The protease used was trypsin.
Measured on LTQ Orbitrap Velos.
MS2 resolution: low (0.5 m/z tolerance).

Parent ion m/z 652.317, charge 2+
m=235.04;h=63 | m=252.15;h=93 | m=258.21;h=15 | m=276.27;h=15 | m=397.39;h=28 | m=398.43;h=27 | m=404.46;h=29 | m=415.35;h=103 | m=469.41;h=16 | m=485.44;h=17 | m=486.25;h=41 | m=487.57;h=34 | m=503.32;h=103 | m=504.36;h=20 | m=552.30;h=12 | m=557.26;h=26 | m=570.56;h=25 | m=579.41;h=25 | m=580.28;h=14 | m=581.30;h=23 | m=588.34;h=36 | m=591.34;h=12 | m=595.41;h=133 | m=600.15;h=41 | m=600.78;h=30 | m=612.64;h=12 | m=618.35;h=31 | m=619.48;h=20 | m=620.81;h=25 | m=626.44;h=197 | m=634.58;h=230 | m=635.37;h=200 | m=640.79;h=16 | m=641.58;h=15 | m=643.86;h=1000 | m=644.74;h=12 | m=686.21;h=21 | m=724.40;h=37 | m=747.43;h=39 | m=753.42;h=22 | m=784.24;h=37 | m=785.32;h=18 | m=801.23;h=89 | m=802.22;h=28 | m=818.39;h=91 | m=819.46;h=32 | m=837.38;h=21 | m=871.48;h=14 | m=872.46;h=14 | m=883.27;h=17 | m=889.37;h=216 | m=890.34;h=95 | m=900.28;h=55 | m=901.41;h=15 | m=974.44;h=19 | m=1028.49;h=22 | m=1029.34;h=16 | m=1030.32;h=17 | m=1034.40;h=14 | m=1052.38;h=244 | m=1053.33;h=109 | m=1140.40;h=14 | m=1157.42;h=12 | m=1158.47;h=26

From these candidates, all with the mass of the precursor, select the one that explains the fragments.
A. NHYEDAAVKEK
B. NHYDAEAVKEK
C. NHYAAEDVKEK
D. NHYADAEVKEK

C; NHYAAEDVKEK.

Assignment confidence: near certain, 99%
Fragment annotation: 1052.38: y9+, 889.37: y8+, 595.41: y10++, 1053.33: y9+ iso1, 503.32: y4+, 415.35: b3+, 890.34: y8+ iso1, 252.15: b2+, 818.39: y7+, 801.23: b7+, 235.04: b2-NH3+, 900.28: b8+, 747.43: y6+, 784.24: b7-NH3+, 819.46: y7+ iso1, 618.35: y5+, 802.22: b7+ iso1, 557.26: b5+, 1028.49: b9+, 686.21: b6+, 504.36: y4+ iso1, 785.32: b7-NH3+ iso1, 1029.34: b9+ iso1, 901.41: b8+ iso1